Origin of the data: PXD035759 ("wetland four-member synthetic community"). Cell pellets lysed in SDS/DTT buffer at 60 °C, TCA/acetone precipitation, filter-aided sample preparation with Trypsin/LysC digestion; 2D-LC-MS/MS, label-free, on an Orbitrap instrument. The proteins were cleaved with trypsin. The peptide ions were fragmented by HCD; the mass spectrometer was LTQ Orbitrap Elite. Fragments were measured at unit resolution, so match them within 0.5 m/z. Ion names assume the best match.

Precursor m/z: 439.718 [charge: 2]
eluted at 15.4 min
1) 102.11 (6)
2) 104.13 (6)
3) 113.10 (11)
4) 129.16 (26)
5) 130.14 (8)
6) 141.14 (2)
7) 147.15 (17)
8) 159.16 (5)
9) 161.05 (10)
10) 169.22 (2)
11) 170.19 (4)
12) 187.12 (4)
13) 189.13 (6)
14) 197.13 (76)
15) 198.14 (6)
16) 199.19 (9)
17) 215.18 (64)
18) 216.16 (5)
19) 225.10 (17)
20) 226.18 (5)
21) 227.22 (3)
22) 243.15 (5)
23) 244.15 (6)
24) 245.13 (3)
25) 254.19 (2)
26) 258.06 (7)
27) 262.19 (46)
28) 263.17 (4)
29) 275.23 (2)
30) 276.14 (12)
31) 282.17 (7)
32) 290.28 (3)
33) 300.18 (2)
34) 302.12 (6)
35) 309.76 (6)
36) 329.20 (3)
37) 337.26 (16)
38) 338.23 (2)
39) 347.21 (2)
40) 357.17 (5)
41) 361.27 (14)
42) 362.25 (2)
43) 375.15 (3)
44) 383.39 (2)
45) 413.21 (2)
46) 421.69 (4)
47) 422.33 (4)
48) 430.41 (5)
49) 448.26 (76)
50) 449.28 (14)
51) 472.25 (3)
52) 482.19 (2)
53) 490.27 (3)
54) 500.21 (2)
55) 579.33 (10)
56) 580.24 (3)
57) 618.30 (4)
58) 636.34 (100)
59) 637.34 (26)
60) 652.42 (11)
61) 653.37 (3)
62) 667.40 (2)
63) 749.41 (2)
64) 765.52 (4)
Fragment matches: [(147.15, "y1 +K"), (262.19, "y2 +D"), (361.27, "y3 +V"), (448.26, "y4 +S"), (579.33, "y5 +M"), (636.34, "y6 +G"), (749.41, "y7 +I"), (243.15, "b2 +EI"), (300.18, "b3 +G"), (129.16, "y1-H2O"), (244.15, "y2-H2O"), (618.30, "y6-H2O"), (225.10, "b2-H2O"), (282.17, "b3-H2O"), (413.21, "b4-H2O"), (500.21, "b5-H2O"), (102.11, "a1"), (215.18, "a2"), (490.27, "a5"), (104.13, "M immonium"), (362.25, "y3 isotope"), (449.28, "y4 isotope"), (580.24, "y5 isotope"), (637.34, "y6 isotope")]
Best candidate: EIGMSVDK
Reliability: confident
Mods: none
Elemental formula: C36H63N9O14S
Backbone bonds with an ion: 7 of 7
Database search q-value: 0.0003
Precursor neutral mass: 877.421 Da